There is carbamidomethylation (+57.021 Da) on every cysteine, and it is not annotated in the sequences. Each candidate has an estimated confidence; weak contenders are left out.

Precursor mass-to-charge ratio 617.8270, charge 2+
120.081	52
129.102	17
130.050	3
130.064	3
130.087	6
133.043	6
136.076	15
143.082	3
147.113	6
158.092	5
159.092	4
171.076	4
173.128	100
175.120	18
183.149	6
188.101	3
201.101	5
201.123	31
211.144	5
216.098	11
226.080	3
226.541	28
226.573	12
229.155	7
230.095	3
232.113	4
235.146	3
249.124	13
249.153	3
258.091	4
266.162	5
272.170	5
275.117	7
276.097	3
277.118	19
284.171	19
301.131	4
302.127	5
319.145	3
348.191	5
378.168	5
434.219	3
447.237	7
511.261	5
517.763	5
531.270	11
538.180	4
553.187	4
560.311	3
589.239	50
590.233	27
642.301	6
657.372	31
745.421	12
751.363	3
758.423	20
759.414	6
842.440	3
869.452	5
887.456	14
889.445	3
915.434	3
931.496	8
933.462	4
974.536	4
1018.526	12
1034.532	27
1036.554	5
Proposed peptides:
- SIFETPLYHK, probability 0.99
Mass error: +0.1 ppm | Backbone bonds with an ion: 8 of 9 | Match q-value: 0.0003 | Taxon: Fervidobacterium changbaicum | Measured neutral mass: 1233.639 Da | Cleavage: one end was not made by the enzyme | Residues the ladder does not order: S1-I2
What each peak is:
a2	173.13
imm. F	120.08
y5	657.37
b2	201.12
y8	1034.53
y6	758.42
int. FE	277.12
y2	284.17
y1-H2O	129.10
imm. Y	136.08
y7	887.46
int. FE-CO	249.12
y3	447.24
int. PL-CO	183.15
y1	147.11
y1-NH3	130.09
y7-H2O	869.45
b3	348.19
y2-H2O	266.16
y8(2+)	517.76
int. FET	378.17
int. PL	211.14
b8-H2O	933.46
int. YH	301.13
y4	560.31

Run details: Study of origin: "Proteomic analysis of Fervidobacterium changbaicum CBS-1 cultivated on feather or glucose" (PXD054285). Organism: Fervidobacterium changbaicum. Sample conditions: strain: CBS-1; genome: CP026721. Peptides were produced with trypsin as the protease. The peptides were measured on Orbitrap Exploris 480.